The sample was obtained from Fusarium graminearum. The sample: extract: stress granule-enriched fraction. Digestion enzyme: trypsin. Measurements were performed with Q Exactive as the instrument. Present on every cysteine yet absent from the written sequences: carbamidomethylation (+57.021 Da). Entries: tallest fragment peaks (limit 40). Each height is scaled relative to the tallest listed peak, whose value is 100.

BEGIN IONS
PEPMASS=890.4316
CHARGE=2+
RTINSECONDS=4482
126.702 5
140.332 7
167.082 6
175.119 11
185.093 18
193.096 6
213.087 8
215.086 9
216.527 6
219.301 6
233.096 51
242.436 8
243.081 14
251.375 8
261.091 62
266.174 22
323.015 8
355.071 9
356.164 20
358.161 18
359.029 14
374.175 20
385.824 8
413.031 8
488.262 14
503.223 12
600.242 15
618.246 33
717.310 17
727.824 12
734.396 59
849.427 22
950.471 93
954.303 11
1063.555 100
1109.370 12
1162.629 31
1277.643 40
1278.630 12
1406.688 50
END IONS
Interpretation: [+26.0157]-SM[+15.9949]IEDVITDFVNAQR
How sure: 85%
Could also be: nothing close
Modifications: an acetaldehyde adduct on the N-terminus and oxidation on M2 | Calculated mass: 1778.8509 Da | Error: -1.3 ppm | Backbone bonds with an ion: 10 of 14 | Source protein: UDP-glucose 4-epimerase (FUG_LOCUS18752, A0A4E9EA64) | Residues: 166-180 | Species: Gibberella zeae | Neutral mass: 1778.849 Da | Residues the ladder does not order: S1-M2, F10-V11, N12-Q14
Assignments:
y1	175.119
a2	233.096
b2-H2O	243.081
b2	261.091
b3-H2O	356.164
IED internal	358.161
b3	374.175
y4	488.262
b4	503.223
b5-H2O	600.242
b5	618.246
b6	717.310
y6	734.396
y7	849.427
y8	950.471
y9	1063.555
y10	1162.629
y11	1277.643
y12	1406.688